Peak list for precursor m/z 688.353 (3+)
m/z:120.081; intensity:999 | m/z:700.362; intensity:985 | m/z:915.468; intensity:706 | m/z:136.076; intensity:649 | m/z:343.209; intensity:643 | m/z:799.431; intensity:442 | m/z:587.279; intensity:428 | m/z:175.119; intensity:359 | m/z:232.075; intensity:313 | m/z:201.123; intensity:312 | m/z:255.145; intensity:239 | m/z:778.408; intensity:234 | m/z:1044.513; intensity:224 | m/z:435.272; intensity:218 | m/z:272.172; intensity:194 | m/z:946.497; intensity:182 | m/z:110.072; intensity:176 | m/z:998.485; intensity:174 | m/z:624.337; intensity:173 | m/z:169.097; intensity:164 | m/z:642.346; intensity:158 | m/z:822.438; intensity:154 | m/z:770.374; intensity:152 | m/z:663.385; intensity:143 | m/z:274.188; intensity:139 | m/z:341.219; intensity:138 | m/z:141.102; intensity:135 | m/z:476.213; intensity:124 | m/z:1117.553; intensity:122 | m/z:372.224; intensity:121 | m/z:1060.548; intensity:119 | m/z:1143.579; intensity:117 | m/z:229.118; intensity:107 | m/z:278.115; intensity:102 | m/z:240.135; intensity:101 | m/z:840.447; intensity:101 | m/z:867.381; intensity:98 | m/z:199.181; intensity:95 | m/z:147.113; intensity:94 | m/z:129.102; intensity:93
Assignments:
175.119 → y1 +R
272.172 → y2 +P
343.209 → y3 +A
587.279 → y5 +ED
700.362 → y6 +L
799.431 → y7 +V
946.497 → y8 +F
1060.548 → y9 +N
169.097 → b2 +AP
642.346 → b7
840.447 → b9 +PT
1117.553 → b11 +YN
255.145 → y2-17
624.337 → b7-18
822.438 → b9-18
141.102 → a2
201.123 → int. VT
278.115 → int. YN
476.213 → int. PTYN
120.081 → immonium F
136.076 → immonium Y
Match: APVTTATPTYNFVLEDAPR
Posterior probability: 99%
Calculated mass: 2062.0371 Da; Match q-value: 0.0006

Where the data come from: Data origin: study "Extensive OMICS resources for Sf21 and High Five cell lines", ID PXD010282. Species in the dataset: Spodoptera frugiperda and Trichoplusia ni. Experimental condition: strain: Sf21; material: cells; extract: tryptic peptides, high pH reversed-phase prefractionated; method: MaxQuant Andromeda peak list, HCD FTMS. Digestion enzyme: trypsin. Fragments with a clear isotope pattern were recalculated as singly charged ions.